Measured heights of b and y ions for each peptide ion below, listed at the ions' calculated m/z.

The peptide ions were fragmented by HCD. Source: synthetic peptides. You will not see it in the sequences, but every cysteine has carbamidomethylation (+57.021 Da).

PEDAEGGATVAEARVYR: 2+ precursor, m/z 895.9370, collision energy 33
175.1190:16 = y1
227.1026:9 = b2
338.1823:3 = y2
342.1296:18 = b3
413.1667:10 = b4
437.2507:5 = y3
542.2093:9 = b5
596.8253:3 = y11^2+
625.3360:35 = y12^2+
664.3889:14 = y5
689.8573:4 = y13^2+
725.3759:100 = y14^2+
727.2893:2 = b8
782.8893:30 = y15^2+
808.8812:1 = b16^2+
864.4686:3 = y7
1064.5847:3 = y9
1127.4851:2 = b12
1249.6648:7 = y12
1354.6233:2 = b14
1378.7074:1 = y13
1616.7551:4 = b16

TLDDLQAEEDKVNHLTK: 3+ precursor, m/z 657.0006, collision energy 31
147.1128:9 = y1
215.1390:26 = b2
248.1605:10 = y2
330.1660:4 = b3
361.2445:5 = y3
445.1929:3 = b4
477.7720:2 = y8^2+
498.3035:3 = y4
606.8146:3 = y10^2+
612.3464:7 = y5
642.3331:14 = y11^2+
706.3624:11 = y12^2+
711.4148:4 = y6
762.9045:16 = y13^2+
804.8787:4 = b14^2+
820.4179:21 = y14^2+
839.5098:6 = y7
861.4207:2 = b15^2+
877.9314:100 = y15^2+
886.4153:1 = b8
934.4734:7 = y16^2+
1083.5793:7 = y9
1212.6219:9 = y10
1283.6591:13 = y11
1411.7175:2 = y12

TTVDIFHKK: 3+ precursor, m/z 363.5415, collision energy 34
147.1128:46 = y1
203.1026:24 = b2
206.6370:5 = y3^2+
275.2078:55 = y2
280.1712:6 = y4^2+
336.7132:13 = y5^2+
394.2267:20 = y6^2+
412.2667:74 = y3
417.1980:4 = b4
443.7609:13 = y7^2+
494.2847:3 = y8^2+
559.3351:76 = y4
672.4191:34 = y5
787.4461:100 = y6
886.5145:5 = y7

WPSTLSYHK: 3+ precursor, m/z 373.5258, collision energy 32
147.1128:38 = y1
224.1212:2 = y3^2+
267.6372:12 = y4^2+
284.1717:100 = y2
324.1792:4 = y5^2+
418.2191:1 = y7^2+
447.2350:32 = y3
466.7455:6 = y8^2+
472.2191:6 = b4
534.2671:94 = y4
647.3511:23 = y5
748.3988:22 = y6
835.4308:36 = y7

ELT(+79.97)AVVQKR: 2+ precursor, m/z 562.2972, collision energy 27
175.1190:15 = y1
243.1339:12 = b2
303.2139:11 = y2
315.2083:3 = y5^2+
350.7269:17 = y6^2+
424.1479:11 = b3
431.2725:32 = y3
441.2339:12 = y7^2+
495.1851:5 = b4
497.7759:7 = y8^2+
530.3409:100 = y4
594.2535:4 = b5
629.4093:66 = y5
700.4464:44 = y6
881.4604:8 = y7
949.4754:1 = b8

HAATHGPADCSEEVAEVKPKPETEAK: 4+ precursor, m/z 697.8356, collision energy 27
147.1128:14 = y1
209.1033:32 = b2
218.1499:54 = y2
259.6271:10 = b5^2+
288.1379:24 = b6^2+
336.6642:7 = b7^2+
372.1828:27 = b8^2+
381.1881:7 = b4
429.6963:52 = b9^2+
448.2402:11 = y4
450.2453:18 = y8^2+
455.1826:4 = b13^3+
488.2054:3 = b14^3+
509.7116:19 = b10^2+
511.8844:3 = b15^3+
514.2928:15 = y9^2+
518.2470:39 = b5
553.2276:11 = b11^2+
563.8270:29 = y10^2+
575.2685:23 = b6
617.7489:20 = b12^2+
628.3483:5 = y11^2+
644.3191:5 = y17^3+
662.9706:3 = b19^3+
663.8668:17 = y12^2+
674.3356:23 = y6
682.2702:74 = b13^2+
705.6690:8 = b20^3+
706.3404:5 = y19^3+
713.4010:19 = y13^2+
731.8044:62 = b14^2+
738.6913:60 = y20^3+
757.6985:62 = y21^3+
767.3230:47 = b15^2+
777.9223:17 = y14^2+
781.0341:11 = b22^3+
803.3848:10 = y22^3+
831.8443:96 = b16^2+
837.0674:6 = y23^3+
842.4436:20 = y15^2+
857.7308:35 = b24^3+
858.3853:41 = b9
860.7464:41 = y24^3+
881.3785:36 = b17^2+
884.4254:46 = y25^3+
885.9597:28 = y16^2+
899.4833:100 = y8
945.4260:4 = b18^2+
965.9750:40 = y17^2+
1023.4884:23 = y18^2+
1027.5782:11 = y9
1059.0070:22 = y19^2+
1107.5333:12 = y20^2+
1126.6466:5 = y10
1136.0441:7 = y21^2+
1462.6016:3 = b14

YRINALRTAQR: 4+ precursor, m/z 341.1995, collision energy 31
175.1190:42 = y1
303.1775:17 = y2
316.1854:42 = y5^2+
320.1717:75 = b2
372.7274:67 = y6^2+
374.2146:17 = y3
400.2424:33 = y10^3+
408.2459:100 = y7^2+
433.2558:17 = b3
465.2674:33 = y8^2+
475.2623:42 = y4
521.8094:12 = y9^2+
547.2987:21 = b4

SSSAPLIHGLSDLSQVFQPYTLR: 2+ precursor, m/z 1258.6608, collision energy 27
175.1190:20 = y1
262.1034:2 = b3
288.2030:6 = y2
333.1405:6 = b4
389.2507:10 = y3
430.1932:6 = b5
543.2773:21 = b6
552.3140:2 = y4
649.3668:99 = y5
656.3614:23 = b7
777.4254:27 = y6
793.4203:79 = b8
850.4418:20 = b9
924.4938:31 = y7
930.9838:63 = y16^2+
963.5258:32 = b10
987.5258:23 = y17^2+
1023.5622:16 = y8
1050.5579:10 = b11
1092.5942:100 = y19^2+
1128.1128:14 = y20^2+
1151.6207:11 = y9
1165.5848:31 = b12
1171.6288:15 = y21^2+
1215.1448:2 = y22^2+
1238.6528:22 = y10
1278.6688:15 = b13
1351.7368:30 = y11
1365.7009:6 = b14
1466.7638:11 = y12
1493.7594:9 = b15
1553.7958:26 = y13
1592.8279:14 = b16
1666.8799:7 = y14
1723.9014:60 = y15
1739.8962:10 = b17
1860.9603:48 = y16
1867.9548:20 = b18
1974.0443:4 = y17

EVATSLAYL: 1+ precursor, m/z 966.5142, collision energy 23
295.1652:4 = y2
300.1554:4 = b3
366.2024:3 = y3
401.2031:11 = b4
479.2864:2 = y4
488.2351:8 = b5
566.3184:7 = y5
601.3192:42 = b6
667.3661:9 = y6
672.3563:100 = b7
738.4033:6 = y7
835.4196:54 = b8

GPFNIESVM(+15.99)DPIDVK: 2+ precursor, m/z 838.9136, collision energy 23
147.1128:33 = y1
155.0815:17 = b2
246.1812:61 = y2
302.1499:22 = b3
361.2082:33 = y3
416.1928:44 = b4
529.2769:78 = b5
571.3450:89 = y5
658.3195:39 = b6
686.3719:22 = y6
745.3515:11 = b7
761.8765:6 = y13^2+
810.4029:11 = y14^2+
833.4073:50 = y7
844.4199:17 = b8
932.4758:22 = y8
991.4553:6 = b9
1019.5078:67 = y9
1106.4823:28 = b10
1148.5504:100 = y10
1261.6344:22 = y11
1316.6191:6 = b12
1375.6774:17 = y12
1431.6461:22 = b13
1530.7145:11 = b14